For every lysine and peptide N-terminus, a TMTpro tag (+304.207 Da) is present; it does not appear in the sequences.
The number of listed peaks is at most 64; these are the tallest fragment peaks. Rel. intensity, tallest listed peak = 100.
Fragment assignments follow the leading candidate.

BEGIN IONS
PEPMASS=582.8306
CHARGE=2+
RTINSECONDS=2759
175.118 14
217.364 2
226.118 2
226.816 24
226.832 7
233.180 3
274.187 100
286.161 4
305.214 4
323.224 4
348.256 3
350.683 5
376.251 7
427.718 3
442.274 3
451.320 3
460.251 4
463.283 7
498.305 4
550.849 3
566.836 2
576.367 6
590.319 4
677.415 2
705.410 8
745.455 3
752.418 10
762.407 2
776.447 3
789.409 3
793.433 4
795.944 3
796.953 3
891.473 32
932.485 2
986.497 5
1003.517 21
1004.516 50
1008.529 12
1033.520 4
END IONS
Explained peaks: y1 (175.12), y2 (274.19), y4 (460.25), y7 (789.41), b1 (376.25), b2 (463.28), b3 (576.37), b4 (705.41), b5 (776.45), b6 (891.47), a1 (348.26), a4 (677.42), tag ion (305.21)
Suggested sequence: ASLEAN[+0.9840]VR
Assignment confidence: confident, 99%
Mods: deamidation on N6; Calculated monoisotopic mass: 1163.6471 Da; Precursor mass error: -0.4 ppm; Cleavages seen: 7 of 7; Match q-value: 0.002; Order taken from the database: none

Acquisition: Proteins were cut into peptides with trypsin. MS/MS acquired on Orbitrap Fusion Lumos.